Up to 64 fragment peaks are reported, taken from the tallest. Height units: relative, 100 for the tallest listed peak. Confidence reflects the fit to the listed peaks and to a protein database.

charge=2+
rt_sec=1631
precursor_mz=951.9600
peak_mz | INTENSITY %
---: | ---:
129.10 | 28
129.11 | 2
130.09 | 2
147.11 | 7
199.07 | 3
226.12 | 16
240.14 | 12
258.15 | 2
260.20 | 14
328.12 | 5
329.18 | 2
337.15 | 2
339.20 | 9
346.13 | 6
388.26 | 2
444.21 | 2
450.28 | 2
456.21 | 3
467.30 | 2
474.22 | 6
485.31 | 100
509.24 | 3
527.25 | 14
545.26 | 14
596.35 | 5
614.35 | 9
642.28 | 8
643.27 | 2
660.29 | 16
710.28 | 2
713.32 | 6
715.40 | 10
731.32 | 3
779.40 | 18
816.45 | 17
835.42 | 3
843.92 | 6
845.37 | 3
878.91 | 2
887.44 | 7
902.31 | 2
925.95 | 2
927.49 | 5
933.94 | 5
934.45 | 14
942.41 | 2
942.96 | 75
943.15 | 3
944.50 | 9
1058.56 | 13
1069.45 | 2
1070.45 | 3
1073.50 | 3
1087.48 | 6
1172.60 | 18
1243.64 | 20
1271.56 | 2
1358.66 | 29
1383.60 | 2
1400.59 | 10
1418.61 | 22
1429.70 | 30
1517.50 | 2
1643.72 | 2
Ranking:
1) ESEKADANNQTTEPQLK: 99%
Mods: none | Calculated mass: 1901.8967 Da | Precursor error: +4.6 ppm | Matched intensity: 93% | Precursor neutral mass: 1901.905 Da | Stretches of unproven order: none
Fragment ions: [(485.31, "y4+"), (942.96, "p-H2O++"), (1429.70, "y13+"), (1358.66, "y12+"), (129.10, "y1-H2O+"), (1418.61, "b13+"), (1243.64, "y11+"), (779.40, "y14++"), (1172.60, "y10+"), (816.45, "y7+"), (660.29, "b6+"), (226.12, "PQ internal"), (545.26, "b5+"), (260.20, "y2+"), (527.25, "b5-H2O+"), (1058.56, "y9+"), (240.14, "EK-H2O internal"), (715.40, "y6+"), (1400.59, "b13-H2O+"), (614.35, "y5+"), (339.20, "PQL internal"), (944.50, "y8+"), (642.28, "b6-H2O+"), (147.11, "y1+"), (887.44, "y16++"), (1087.48, "b10+"), (843.92, "y15++"), (713.32, "b7-H2O+"), (346.13, "b3+"), (474.22, "b4+"), (328.12, "b3-H2O+"), (927.49, "y8-NH3+"), (596.35, "y5-H2O+"), (199.07, "b2-H2O+"), (456.21, "b4-H2O+"), (845.37, "b8+"), (1070.45, "b10-NH3+"), (835.42, "y15-NH3++"), (731.32, "b7+"), (878.91, "b16++"), (388.26, "y3+"), (130.09, "y1-NH3+"), (1069.45, "b10-H2O+"), (467.30, "y4-H2O+"), (1271.56, "b12-H2O+"), (258.15, "EK internal"), (1643.72, "b15+"), (329.18, "EKA internal")]

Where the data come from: Taxon: Homo sapiens. Protein cleavage by trypsin. Fragmentation = HCD.